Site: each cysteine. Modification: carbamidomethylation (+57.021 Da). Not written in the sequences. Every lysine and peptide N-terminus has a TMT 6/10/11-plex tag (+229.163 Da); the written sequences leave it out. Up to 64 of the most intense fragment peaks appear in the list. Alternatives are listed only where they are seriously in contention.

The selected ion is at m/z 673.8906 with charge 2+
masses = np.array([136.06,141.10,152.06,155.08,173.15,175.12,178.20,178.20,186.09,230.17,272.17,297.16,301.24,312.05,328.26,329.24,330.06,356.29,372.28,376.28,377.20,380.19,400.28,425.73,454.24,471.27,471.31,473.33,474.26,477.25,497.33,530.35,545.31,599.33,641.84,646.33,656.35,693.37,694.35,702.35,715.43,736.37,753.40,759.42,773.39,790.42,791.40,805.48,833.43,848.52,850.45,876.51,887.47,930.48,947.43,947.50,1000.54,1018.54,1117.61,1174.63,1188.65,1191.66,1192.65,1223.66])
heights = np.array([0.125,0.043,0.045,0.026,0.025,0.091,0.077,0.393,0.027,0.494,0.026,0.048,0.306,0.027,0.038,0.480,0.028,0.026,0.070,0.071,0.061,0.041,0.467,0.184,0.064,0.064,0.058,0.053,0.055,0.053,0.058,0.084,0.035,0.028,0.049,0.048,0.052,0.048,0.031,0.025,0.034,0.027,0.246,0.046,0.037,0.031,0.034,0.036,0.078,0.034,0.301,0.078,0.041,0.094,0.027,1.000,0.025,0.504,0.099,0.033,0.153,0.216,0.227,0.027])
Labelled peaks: 175.12 (y1 +R) | 471.27 (y5) | 599.33 (y7 +GA) | 656.35 (y8 +G) | 753.40 (y9 +P) | 377.20 (y9++) | 850.45 (y10 +P) | 425.73 (y10++) | 947.50 (y11 +P) | 474.26 (y11++) | 1018.54 (y12 +A) | 329.24 (b1 +V) | 400.28 (b2 +A) | 497.33 (b3 +P) | 805.48 (b7) | 876.51 (b8 +A) | 454.24 (y5-NH3) | 736.37 (y9-NH3) | 833.43 (y10-NH3) | 930.48 (y11-NH3) | 301.24 (a1) | 372.28 (a2) | 848.52 (a8) | 155.08 (internal-PG) | 186.09 (internal-GGA) | 297.16 (internal-APGA) | 380.19 (internal-PPGGA) | 477.25 (internal-PPPGGA) | 230.17 (intact tag)
Interpretation: VAPPPGGAPGAAR 0.99
PTMs: only the fixed ones | Molecular formula: C57[13C]4H100N17[15N]O16 | Matched intensity: 68% | Backbone bonds with an ion: 9 of 12 | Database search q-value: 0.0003 | Protein: Egl nine homolog 1 (Egln1, Q91YE3) | Position in protein: 75-87 | Taxon: Mus musculus | Neutral mass: 1345.767 Da
Probably co-isolated: SQGSGLSSGGAGEGQGPK/3 at m/z 673.69, with 376.28 (y1) | 473.33 (y2) | 530.35 (y3) | 646.33 (b5) | 715.43 (y5) | 759.42 (b6)

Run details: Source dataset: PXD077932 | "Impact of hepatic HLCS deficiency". Origin (species): Mus musculus. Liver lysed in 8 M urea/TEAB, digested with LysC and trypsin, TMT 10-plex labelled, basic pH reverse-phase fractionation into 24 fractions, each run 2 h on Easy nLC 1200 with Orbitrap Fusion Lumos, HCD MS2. The sample: run type: fraction series; material: liver; genotype: Hlcs floxed; time: 24 h fasted; tmt mix: eGFP-injected control and iCre-injected Hlcs liver knockout; fraction: 17. Proteolysis: trypsin. Note that the data were acquired on Orbitrap Fusion Lumos with HCD fragmentation.